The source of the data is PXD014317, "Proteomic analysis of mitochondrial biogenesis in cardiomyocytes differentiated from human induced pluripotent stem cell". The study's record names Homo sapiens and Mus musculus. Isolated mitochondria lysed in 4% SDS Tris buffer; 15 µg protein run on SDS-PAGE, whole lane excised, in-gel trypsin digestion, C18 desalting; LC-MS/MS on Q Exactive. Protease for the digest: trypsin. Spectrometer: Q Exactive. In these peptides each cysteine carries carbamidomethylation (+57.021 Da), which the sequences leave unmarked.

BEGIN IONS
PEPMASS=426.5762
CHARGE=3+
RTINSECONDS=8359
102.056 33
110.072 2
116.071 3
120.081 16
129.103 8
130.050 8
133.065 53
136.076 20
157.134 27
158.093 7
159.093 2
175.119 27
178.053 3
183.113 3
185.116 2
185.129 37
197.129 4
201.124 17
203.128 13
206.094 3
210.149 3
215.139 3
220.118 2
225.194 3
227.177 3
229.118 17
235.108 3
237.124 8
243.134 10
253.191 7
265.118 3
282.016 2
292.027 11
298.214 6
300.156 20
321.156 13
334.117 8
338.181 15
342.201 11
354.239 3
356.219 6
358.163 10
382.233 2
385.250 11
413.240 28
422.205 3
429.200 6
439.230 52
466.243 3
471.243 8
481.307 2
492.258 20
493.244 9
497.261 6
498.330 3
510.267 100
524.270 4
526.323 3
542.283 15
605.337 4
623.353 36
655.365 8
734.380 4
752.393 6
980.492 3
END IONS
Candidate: LALDIEIATYR
Chance of being right: 0.50
Runners-up: LALDLEIATYR (prob. 0.50)
The I/L forms fit the peaks equally well.
Precursor neutral mass: 1276.707 Da
Labelled peaks for the leading candidate: 175.119 [y1], 338.181 [y2], 439.230 [y3], 220.118 [y3++], 510.267 [y4], 623.353 [y5], 752.393 [y6], 185.129 [b2], 298.214 [b3], 413.240 [b4], 526.323 [b5], 655.365 [b6], 158.093 [y1-NH3], 321.156 [y2-NH3], 422.205 [y3-NH3], 492.258 [y4-H2O], 493.244 [y4-NH3], 605.337 [y5-H2O], 734.380 [y6-H2O], 157.134 [a2], 498.330 [a5], 201.124 [int LD-CO], 215.139 [int IE-CO], 229.118 [int LD], 237.124 [int TY-CO], 243.134 [int IE], 265.118 [int TY], 300.156 [int ALD], 342.201 [int LDI], 356.219 [int IEI], 358.163 [int DIE], 471.243 [int LDIE], 102.056 [immonium E], 136.076 [immonium Y]